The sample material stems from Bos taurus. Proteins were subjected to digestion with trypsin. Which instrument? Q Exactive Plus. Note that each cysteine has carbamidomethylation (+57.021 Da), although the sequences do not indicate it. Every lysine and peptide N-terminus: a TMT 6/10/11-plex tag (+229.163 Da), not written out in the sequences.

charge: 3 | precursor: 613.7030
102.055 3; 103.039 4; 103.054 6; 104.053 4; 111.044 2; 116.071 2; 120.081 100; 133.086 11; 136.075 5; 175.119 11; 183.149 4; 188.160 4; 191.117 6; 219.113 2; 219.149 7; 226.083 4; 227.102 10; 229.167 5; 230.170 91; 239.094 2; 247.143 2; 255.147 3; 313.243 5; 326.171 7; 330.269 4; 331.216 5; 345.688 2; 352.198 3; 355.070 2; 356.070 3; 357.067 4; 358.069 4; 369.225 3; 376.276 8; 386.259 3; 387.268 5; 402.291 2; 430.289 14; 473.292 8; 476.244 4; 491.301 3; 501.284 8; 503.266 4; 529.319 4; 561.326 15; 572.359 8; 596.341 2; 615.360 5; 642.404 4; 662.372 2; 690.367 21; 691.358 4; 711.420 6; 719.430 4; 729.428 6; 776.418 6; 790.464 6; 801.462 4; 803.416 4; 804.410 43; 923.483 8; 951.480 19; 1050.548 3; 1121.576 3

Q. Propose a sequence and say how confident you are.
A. AEVLSPIVSVFVPPR
Confidence: almost certain, 99%

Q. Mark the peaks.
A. 175.119 [y1] | 369.225 [y3] | 615.360 [y5] | 801.462 [y7] | 529.319 [b3] | 642.404 [b4] | 729.428 [b5] | 255.147 [y2-NH3] | 352.198 [y3-NH3] | 711.420 [b5-H2O] | 102.055 [immonium E] | 120.081 [immonium F] | 230.170 [cleaved tag]

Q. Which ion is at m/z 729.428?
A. The ion at m/z 729.428 is b5, corresponding to the first 5 residues (AEVLS), charge 1+.

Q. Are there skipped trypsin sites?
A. Zero.